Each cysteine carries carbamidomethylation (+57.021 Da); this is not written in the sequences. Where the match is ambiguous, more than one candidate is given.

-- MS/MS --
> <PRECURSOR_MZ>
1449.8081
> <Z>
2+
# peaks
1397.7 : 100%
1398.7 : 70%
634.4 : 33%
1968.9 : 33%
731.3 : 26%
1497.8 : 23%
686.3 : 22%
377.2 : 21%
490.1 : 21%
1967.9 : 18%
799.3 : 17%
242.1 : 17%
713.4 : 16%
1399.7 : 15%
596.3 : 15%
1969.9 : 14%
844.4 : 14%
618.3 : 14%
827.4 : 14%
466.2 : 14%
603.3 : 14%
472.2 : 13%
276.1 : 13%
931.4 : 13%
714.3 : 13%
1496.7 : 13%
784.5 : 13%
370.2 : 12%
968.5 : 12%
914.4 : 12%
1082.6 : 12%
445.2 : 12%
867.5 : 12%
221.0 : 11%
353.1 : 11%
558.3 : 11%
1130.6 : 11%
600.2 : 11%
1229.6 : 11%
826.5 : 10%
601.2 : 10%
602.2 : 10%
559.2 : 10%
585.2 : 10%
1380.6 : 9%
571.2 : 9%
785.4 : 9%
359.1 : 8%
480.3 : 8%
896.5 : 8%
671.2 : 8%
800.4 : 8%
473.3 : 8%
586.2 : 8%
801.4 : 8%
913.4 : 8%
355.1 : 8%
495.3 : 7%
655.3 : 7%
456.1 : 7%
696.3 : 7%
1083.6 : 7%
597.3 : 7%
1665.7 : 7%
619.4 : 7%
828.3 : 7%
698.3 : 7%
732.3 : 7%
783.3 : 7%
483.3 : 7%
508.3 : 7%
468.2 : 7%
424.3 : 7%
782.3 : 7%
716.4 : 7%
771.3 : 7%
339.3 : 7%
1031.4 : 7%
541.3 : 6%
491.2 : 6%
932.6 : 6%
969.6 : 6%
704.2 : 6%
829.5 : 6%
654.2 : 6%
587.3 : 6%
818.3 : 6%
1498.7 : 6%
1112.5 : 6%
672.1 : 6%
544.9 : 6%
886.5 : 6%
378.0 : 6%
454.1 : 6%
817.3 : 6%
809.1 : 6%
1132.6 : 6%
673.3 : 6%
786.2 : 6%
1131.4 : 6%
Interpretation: TFQLQLLSPSSSIVPAFNTGTITQVIK[Label:13C(6)15N(2)], confident
Theoretical neutral mass: 2897.5994 Da
Error: +0.8 ppm
Share of listed intensity explained: 47%
Bonds covered: 14 of 26
Protein match: AP-1 complex subunit gamma-1 (AP1G1, O43747)
Protein positions: 757-783
Taxon: Homo sapiens
Labelled peaks: 221.0: a2, 359.1: b3-H2O, 377.2: b3, 378.0: b3 M+1, 472.2: b4-H2O, 490.1: b4, 491.2: b4 M+1, 495.3: y4, 596.3: y5, 597.3: y5 M+1, 600.2: b5-H2O, 618.3: b5, 619.4: b5 M+1, 713.4: b6-H2O, 731.3: b6, 732.3: b6 M+1, 826.5: b7-H2O, 827.4: b7-NH3, 828.3: b7-NH3 M+1, 844.4: b7, 867.5: y8, 913.4: b8-H2O, 914.4: b8-NH3, 931.4: b8, 932.6: b8 M+1, 968.5: y9, 969.6: y9 M+1, 1082.6: y10, 1083.6: y10 M+1, 1229.6: y11, 1380.6: y13-NH3, 1397.7: y13, 1398.7: y13 M+1, 1496.7: y14, 1967.9: y19

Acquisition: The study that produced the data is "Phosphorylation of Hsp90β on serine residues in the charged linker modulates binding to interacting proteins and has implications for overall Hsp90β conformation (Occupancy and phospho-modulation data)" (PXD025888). The sample is from Homo sapiens. The spectra were recorded on Orbitrap Fusion. Low-resolution MS/MS; allow 0.5 m/z on fragment masses.